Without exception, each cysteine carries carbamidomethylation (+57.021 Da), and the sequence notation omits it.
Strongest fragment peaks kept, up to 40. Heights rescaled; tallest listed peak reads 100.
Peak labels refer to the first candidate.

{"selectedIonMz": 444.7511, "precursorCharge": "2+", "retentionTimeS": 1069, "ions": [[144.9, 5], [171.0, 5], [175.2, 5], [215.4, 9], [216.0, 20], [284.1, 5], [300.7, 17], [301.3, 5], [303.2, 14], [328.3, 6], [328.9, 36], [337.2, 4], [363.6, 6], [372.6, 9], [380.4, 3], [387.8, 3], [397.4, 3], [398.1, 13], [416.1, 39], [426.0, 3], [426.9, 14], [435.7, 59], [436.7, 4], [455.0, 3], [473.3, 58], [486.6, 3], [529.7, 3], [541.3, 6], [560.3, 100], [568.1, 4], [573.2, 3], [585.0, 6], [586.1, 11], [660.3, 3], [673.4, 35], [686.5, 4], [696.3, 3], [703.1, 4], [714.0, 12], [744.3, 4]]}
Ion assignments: {"175.2": "y(1) +R", "303.2": "y(2) +Q", "473.3": "y(4) +GL", "560.3": "y(5) +S", "673.4": "y(6) +L", "337.2": "y(6)(2+)", "744.3": "y(7) +A", "372.6": "y(7)(2+)", "144.9": "b(2) +SG", "216.0": "b(3) +A", "328.9": "b(4) +L", "586.1": "b(7) +SGL", "714.0": "b(8) +Q", "696.3": "b(8)-H2O", "398.1": "b(5)-H2O or y(3)-H2O", "416.1": "y(3) or b(5)", "435.7": "p-H2O(2+)"}
First choice: SGALSGLQR
Probability: 99%
Next best: none found
Calculated mass: 887.4825 Da
Precursor error: +5.8 ppm
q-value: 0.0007
Neutral mass: 887.488 Da

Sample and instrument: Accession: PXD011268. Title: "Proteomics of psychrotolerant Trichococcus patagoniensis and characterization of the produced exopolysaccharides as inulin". Derived from Trichococcus patagoniensis. Sample details: strain: DSM 18806T; material: cells; treatment: growth at 0 °C; extract: French press lysate, in-gel tryptic digest; fraction: gel slice b. Digestion protease: trypsin. The peptide ions were fragmented by CID; the mass spectrometer was LTQ Orbitrap. The fragment scans are low resolution (about ±0.5 m/z).